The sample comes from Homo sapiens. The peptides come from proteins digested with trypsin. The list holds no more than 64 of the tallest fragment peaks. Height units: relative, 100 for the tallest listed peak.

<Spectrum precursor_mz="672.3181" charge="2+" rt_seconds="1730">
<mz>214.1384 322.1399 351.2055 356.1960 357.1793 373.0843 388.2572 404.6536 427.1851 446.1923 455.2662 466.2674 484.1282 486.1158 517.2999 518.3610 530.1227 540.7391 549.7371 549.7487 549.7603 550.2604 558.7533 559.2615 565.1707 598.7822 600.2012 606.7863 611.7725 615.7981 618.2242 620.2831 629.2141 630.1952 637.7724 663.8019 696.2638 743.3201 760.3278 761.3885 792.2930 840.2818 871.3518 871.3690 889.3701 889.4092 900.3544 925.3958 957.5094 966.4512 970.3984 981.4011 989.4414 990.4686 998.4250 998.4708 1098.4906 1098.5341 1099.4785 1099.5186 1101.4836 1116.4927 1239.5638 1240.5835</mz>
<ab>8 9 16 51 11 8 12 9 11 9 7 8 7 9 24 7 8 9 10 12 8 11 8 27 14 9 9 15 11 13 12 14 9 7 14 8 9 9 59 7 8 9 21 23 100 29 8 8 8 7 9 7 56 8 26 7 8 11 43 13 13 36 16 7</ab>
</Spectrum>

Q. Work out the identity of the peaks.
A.
388.2572 → y3 +QLK
517.2999 → y4 +E
760.3278 → y5 +Y(ph)
889.3701 → y6 +E
1116.4927 → y8 +QV
558.7533 → y8^2+
356.1960 → b3 +NLQ
455.2662 → b4 +V
871.3518 → y6-H2O
1098.4906 → y8-H2O
1099.4785 → y8-NH3
549.7487 → y8-H2O^2+
606.7863 → y9-NH3^2+
663.8019 → p-NH3^2+
357.1793 → int. QVE

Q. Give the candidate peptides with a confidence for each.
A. NLQVEY(ph)EQLK (near certain)

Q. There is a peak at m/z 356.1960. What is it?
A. It is b3 at m/z 356.1960: the first 3 residues (NLQ), charge 1+.

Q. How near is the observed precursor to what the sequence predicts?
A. That is an error of +3.5 ppm, since the calculated m/z is 672.3158.

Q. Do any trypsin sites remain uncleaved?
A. It has none.

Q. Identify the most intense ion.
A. The peak at m/z 889.3701 is y6: the last 6 residues (EYEQLK), charge 1+.